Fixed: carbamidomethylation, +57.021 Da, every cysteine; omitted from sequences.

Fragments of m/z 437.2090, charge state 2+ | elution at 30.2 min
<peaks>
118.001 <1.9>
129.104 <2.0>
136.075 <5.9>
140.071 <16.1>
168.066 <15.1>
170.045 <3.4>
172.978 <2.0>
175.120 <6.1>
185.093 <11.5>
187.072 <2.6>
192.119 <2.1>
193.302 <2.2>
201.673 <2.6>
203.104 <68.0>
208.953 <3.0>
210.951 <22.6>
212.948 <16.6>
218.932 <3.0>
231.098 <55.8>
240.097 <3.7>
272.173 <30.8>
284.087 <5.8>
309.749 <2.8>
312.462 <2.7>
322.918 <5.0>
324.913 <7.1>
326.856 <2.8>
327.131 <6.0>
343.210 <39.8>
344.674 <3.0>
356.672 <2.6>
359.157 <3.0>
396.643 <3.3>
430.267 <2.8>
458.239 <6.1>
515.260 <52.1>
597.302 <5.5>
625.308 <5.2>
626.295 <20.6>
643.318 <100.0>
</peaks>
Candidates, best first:
#1 TEQGDAPR (99%)
Modified residues: none; Elemental formula: C34H56N12O15; Monoisotopic mass: 872.3988 Da; Intensity explained: 71%; Cleavages seen: 6 of 7; Protein match: Gem-associated protein 6 (GEMIN6, Q8WXD5); Protein's organism: Homo sapiens; Measured neutral mass: 872.403 Da
Fragment matches: 175.120 = y1 | 272.173 = y2 | 343.210 = y3 | 458.239 = y4 | 515.260 = y5 | 643.318 = y6 | 231.098 = b2 | 359.157 = b3 | 625.308 = y6-H2O | 626.295 = y6-NH3 | 203.104 = a2 | 187.072 = DA internal

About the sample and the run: The sample analysed here came from Homo sapiens. Fragmentation was done with HCD.